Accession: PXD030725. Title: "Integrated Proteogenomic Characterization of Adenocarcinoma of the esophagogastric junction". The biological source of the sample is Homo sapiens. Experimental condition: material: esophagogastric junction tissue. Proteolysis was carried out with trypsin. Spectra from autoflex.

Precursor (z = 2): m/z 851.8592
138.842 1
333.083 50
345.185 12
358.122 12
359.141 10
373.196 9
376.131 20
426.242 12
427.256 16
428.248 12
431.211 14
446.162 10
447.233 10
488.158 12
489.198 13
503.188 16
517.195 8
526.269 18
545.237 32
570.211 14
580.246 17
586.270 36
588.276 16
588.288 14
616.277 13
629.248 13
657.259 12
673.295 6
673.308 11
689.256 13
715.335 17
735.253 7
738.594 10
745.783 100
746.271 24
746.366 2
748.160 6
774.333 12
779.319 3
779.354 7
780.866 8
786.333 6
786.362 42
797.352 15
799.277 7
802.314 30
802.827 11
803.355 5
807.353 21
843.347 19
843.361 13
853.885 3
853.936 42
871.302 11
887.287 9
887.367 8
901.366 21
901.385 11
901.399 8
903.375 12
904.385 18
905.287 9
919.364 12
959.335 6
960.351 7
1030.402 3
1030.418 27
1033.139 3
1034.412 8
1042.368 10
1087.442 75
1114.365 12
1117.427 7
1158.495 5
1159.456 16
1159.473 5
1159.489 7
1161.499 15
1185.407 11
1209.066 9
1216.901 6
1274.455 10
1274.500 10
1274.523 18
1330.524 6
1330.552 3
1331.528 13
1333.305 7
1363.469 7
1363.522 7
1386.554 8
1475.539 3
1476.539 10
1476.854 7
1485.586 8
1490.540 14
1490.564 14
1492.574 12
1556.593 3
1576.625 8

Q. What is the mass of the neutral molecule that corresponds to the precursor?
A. 1701.704 Da, the result of (m/z minus 1.00728) times 2.

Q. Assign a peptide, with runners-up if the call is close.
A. VLC(cam)GDAGEDAEC(cam)HAAK [very strong]

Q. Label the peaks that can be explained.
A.
* 745.783 = y14++
* 1087.442 = y10
* 333.083 = internal C(cam)GD
* 786.362 = y7
* 586.270 = y5
* 545.237 = b5
* 802.314 = y15++
* 1030.418 = y9
* 843.347 = parent-NH3++
* 588.276 = a6
* 1490.564 = y14
* 616.277 = b6
* 426.242 = y4
* 657.259 = y13-NH3++
* 901.385 = y8
* 373.196 = b3
* 1485.586 = b14
* 1159.489 = y11 M+1
* 1117.427 = b11
* 673.295 = b7
* 1330.524 = y13
* 1158.495 = y11
* 1556.593 = b15